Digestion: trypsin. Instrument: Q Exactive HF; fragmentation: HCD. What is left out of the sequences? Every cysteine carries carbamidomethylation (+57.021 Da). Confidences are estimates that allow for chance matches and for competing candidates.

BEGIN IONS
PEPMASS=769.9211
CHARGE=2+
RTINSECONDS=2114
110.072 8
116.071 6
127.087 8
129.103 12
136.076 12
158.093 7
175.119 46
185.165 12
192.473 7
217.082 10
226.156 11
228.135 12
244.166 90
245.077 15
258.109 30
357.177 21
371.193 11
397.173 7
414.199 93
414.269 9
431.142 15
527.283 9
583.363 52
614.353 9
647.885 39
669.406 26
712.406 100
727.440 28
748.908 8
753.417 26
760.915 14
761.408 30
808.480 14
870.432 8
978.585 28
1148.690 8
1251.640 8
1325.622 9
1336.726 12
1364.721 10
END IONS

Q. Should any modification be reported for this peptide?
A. No, none.

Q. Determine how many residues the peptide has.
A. 14 residues in total.

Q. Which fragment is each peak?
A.
- y1, 175.12
- y6, 669.41
- y11^2, 583.36
- y12^2, 647.89
- y13^2, 712.41
- b2, 245.08
- b4, 431.14
- b8, 870.43
- b12, 1251.64
- b13, 1364.72
- y1-NH3, 158.09
- y7-NH3, 808.48
- y9-NH3, 978.59
- y11-NH3, 1148.69
- a2, 217.08
- a13, 1336.73
- parent-H2O^2, 760.92
- parent-NH3^2, 761.41
- internal-NI, 228.14
- internal-EGLG, 357.18

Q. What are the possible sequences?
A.
1) DEEGLGIRPNIGIR (0.99)

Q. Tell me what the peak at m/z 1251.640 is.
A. The identity of the m/z 1251.640 peak is b12: the first 12 residues (DEEGLGIRPNIG), charge 1+.

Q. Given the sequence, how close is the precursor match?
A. The theoretical value, m/z 769.9179, yields a relative error of +4.2 ppm.